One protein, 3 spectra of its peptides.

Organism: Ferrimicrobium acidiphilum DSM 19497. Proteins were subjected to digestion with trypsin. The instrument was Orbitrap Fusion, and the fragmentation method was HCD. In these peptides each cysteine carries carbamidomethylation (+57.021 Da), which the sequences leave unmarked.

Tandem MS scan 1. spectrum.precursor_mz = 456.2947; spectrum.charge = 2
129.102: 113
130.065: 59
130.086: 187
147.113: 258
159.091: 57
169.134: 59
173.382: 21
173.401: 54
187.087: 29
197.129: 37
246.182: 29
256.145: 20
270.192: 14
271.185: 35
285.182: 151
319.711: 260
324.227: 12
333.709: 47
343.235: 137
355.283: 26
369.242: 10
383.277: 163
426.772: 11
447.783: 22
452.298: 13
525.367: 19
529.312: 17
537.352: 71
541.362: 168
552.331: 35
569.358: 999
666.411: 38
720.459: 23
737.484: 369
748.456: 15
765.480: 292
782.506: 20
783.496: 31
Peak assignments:
129.102: y1-H2O+
130.086: y1-NH3+
147.113: y1+
159.091: imm. W
169.134: int. PV-CO
197.129: int. PV
246.182: y2+
270.192: b2+
285.182: b4++
333.709: b5++
343.235: y3+
355.283: a3+
383.277: b3+
447.783: prec-NH3++
529.312: y4+
541.362: a4+
552.331: b4-NH3+
569.358: b4+
666.411: b5+
737.484: a6+
748.456: b6-NH3+
765.480: b6+
Proposed peptide: RLLWPVK
ID confidence: 99%

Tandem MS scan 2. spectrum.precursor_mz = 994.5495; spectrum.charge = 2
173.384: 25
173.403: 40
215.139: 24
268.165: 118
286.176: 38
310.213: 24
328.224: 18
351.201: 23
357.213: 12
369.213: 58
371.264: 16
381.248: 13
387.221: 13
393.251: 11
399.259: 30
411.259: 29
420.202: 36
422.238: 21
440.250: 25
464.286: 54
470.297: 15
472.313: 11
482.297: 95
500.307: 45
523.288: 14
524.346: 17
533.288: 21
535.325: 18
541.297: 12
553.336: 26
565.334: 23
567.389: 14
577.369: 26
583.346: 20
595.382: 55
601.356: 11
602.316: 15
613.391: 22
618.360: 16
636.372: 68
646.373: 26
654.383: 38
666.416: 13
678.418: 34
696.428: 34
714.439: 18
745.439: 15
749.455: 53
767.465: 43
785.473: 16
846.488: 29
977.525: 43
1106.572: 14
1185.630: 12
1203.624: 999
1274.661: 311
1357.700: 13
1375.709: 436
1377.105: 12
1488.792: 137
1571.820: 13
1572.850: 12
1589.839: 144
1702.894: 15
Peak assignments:
215.139: int. TL
268.165: b3-H2O+
286.176: b3+
310.213: int. TLL-H2O
328.224: int. TLL
371.264: a4+
381.248: b4-H2O+
387.221: int. TLTA
399.259: b4+
420.202: y4+
472.313: a5+
482.297: b5-H2O+
500.307: b5+
533.288: y5+
595.382: b6-H2O+
602.316: y11++
613.391: b6+
646.373: y6+
696.428: b7-H2O+
714.439: b7+
745.439: y7+
767.465: b8-H2O+
785.473: b8+
846.488: y8+
977.525: y9+
1106.572: y10+
1203.624: y11+
1274.661: y12+
1357.700: y13-H2O+
1375.709: y13+
1488.792: y14+
1571.820: y15-H2O+
1589.839: y15+
Proposed peptide: ATLLTLTAPEMTVLLGGMR
ID confidence: 99%

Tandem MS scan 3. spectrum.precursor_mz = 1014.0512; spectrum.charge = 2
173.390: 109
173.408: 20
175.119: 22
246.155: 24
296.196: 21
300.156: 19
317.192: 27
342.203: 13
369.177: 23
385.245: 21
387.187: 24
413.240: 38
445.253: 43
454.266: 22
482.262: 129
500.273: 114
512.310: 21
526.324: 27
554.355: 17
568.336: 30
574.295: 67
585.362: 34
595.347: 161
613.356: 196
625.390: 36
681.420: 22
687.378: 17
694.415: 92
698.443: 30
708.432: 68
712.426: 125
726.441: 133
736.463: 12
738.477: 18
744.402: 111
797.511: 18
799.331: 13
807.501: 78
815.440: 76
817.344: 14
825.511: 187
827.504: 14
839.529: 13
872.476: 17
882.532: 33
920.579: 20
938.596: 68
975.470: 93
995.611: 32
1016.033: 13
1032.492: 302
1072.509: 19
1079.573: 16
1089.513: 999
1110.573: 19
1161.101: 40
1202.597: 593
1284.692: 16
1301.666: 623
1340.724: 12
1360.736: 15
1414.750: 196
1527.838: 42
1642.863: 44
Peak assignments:
175.119: y1+
246.155: y2+
296.196: b3-H2O+
300.156: int. LAD
317.192: y3+
342.203: int. DLI
385.245: b4+
387.187: int. SLAD
413.240: int. LADL
445.253: y4+
482.262: b5-H2O+
500.273: b5+
574.295: y5+
585.362: a6+
595.347: b6-H2O+
613.356: b6+
687.378: y6+
698.443: a7+
708.432: b7-H2O+
726.441: b7+
744.402: y7+
797.511: a8+
807.501: b8-H2O+
815.440: y8+
825.511: b8+
920.579: b9-H2O+
938.596: b9+
975.470: y9+
995.611: b10+
1032.492: y10+
1089.513: y11+
1202.597: y12+
1301.666: y13+
1340.724: b14+
1414.750: y14+
1527.838: y15+
1642.863: y16+
Proposed peptide: ISLADLIVLGGCAGIEQAAR
ID confidence: 99%

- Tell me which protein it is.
  Catalase-peroxidase (katG, A0A0D8FQQ1).

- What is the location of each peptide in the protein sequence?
  RLLWPVK (135-141), ISLADLIVLGGCAGIEQAAR (530-549), ATLLTLTAPEMTVLLGGMR (606-624).

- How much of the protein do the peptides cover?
  46 of its 733 residues (6%).